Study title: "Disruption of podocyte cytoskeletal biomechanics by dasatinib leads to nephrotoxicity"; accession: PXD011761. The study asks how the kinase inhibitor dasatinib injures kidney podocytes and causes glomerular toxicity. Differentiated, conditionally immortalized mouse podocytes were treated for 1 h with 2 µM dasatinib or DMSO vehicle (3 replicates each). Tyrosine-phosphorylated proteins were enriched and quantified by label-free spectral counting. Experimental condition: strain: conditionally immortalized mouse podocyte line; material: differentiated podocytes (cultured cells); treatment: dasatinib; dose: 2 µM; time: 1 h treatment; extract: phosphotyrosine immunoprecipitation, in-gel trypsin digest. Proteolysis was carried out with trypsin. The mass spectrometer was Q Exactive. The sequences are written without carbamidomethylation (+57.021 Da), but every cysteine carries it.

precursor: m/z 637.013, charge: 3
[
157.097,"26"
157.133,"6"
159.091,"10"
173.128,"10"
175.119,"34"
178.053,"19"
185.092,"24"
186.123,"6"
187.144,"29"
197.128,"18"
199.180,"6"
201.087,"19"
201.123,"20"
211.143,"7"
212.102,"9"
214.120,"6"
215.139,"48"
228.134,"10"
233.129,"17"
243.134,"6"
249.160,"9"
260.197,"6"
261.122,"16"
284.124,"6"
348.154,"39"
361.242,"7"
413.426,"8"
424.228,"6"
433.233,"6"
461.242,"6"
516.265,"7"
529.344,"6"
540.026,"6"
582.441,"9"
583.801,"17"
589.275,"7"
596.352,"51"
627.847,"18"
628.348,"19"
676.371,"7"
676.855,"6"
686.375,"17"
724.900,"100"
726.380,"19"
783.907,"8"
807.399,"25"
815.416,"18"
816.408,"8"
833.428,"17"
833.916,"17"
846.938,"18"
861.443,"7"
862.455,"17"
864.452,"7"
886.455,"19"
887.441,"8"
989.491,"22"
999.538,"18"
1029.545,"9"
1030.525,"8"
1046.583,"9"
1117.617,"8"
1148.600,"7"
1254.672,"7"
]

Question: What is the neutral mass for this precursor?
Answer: From (m/z − 1.00728) × 3 we get 1908.017 Da.

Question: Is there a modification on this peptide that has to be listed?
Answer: No, there is none to report.

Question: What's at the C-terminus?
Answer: K = lysine.

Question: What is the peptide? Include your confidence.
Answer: SPYIPPHAALCLEVTLK
How sure: 99%

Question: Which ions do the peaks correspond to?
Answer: a_2+ = 157.097, b_2+ = 185.092, y_2+ = 260.197, b_3+ = 348.154, y_3+ = 361.242, b_4+ = 461.242, y_11++ = 627.847, y_11++ 13C = 628.348, y_12++ = 676.371, y_13++ = 724.900, b_15-H2O++ = 816.408, y_7+ = 862.455, b_10-H2O+ = 1029.545, y_9+ = 1046.583, y_10+ = 1117.617, y_11+ = 1254.672

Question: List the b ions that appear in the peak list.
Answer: b2, b3 and b4.

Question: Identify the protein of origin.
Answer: Peptidyl-prolyl cis-trans isomerase FKBP8 (Fkbp8, O35465), residues 175 to 191.

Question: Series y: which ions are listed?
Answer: y2, y3, y7, y9, y10, y11, y12 and y13.